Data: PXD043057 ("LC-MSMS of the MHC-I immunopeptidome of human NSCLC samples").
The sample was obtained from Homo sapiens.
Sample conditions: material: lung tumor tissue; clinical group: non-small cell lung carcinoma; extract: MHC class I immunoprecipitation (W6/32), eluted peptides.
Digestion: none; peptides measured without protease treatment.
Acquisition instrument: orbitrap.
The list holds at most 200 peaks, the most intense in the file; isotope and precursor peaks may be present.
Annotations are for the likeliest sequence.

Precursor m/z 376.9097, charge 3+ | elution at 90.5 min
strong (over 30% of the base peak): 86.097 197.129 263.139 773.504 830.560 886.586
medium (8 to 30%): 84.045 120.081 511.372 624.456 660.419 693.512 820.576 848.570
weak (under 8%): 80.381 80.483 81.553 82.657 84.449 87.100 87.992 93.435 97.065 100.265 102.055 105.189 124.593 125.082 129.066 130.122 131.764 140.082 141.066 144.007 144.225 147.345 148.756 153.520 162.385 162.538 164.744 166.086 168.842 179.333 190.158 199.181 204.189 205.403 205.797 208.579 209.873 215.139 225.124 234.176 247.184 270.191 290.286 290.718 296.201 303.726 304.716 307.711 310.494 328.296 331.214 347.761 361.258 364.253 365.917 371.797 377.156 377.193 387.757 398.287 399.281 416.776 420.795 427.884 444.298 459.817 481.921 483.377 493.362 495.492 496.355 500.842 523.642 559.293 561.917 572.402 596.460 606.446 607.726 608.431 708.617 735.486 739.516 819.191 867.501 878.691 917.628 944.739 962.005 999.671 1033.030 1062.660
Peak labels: 84.045 is imm(E-H2O) | 86.097 is imm(L/I) | 87.100 is imm(L/I) iso1 | 102.055 is a1 | 120.081 is imm(F) | 166.086 is y1 | 215.139 is a2 | 225.124 is b2-H2O | 263.139 is y2 | 270.191 is int. IR | 296.201 is y7^3 | 398.287 is int. IRK | 511.372 is int. LIRK | 660.419 is y5 | 735.486 is b6-H2O | 773.504 is y6 | 848.570 is b7-H2O | 886.586 is y7 | 999.671 is y8
Peptide call: ELLIRKLPF
Estimated confidence: 99%
Other contenders: none in contention
Calculated mass: 1127.7067 Da
Precursor mass error: +0.5 ppm
Share of listed intensity explained: 60%
Cleavages seen: 6 of 8
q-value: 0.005
Neutral mass: 1127.707 Da